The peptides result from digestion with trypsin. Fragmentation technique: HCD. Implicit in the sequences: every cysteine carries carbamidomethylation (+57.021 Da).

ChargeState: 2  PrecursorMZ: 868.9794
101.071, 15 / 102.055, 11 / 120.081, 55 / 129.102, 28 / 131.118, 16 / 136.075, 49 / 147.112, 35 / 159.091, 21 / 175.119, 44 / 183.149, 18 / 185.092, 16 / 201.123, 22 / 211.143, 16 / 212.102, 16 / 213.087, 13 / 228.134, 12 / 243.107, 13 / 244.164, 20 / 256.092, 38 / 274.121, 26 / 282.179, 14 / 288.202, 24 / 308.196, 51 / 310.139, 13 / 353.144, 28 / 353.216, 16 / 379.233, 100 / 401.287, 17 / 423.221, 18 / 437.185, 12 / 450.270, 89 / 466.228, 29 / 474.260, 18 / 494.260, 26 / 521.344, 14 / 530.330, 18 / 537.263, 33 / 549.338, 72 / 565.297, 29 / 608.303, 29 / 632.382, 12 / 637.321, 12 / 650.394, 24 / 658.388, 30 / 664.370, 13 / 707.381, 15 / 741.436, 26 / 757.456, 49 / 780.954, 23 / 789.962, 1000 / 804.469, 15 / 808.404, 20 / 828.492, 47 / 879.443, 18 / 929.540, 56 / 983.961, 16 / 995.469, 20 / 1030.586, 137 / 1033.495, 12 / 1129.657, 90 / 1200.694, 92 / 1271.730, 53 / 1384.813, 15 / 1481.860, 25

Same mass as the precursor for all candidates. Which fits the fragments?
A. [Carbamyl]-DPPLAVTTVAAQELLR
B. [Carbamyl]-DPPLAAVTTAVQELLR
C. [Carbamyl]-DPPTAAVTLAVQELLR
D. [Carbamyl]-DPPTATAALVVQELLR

B. Looking at matched b and y ions, we get 16 for A, 21 for B, 13 for C and 12 for D.

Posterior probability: 99%
Fragment ions: 101.071 -> immonium Q | 102.055 -> immonium E | 175.119 -> y1 | 183.149 -> internal PL-CO | 201.123 -> internal VT | 211.143 -> internal PL | 228.134 -> internal VQ | 256.092 -> b2 | 282.179 -> internal PLA | 288.202 -> y2 | 308.196 -> internal PPL | 353.144 -> b3 | 353.216 -> internal PLAA | 379.233 -> internal PPLA | 401.287 -> y3 | 450.270 -> internal PPLAA | 466.228 -> b4 | 530.330 -> y4 | 537.263 -> b5 | 549.338 -> internal PPLAAV | 608.303 -> b6 | 658.388 -> y5 | 741.436 -> y14²⁺ | 757.456 -> y6 | 780.954 -> y15-H2O²⁺ | 789.962 -> y15²⁺ | 828.492 -> y7 | 929.540 -> y8 | 1030.586 -> y9 | 1129.657 -> y10 | 1200.694 -> y11 | 1271.730 -> y12 | 1384.813 -> y13 | 1481.860 -> y14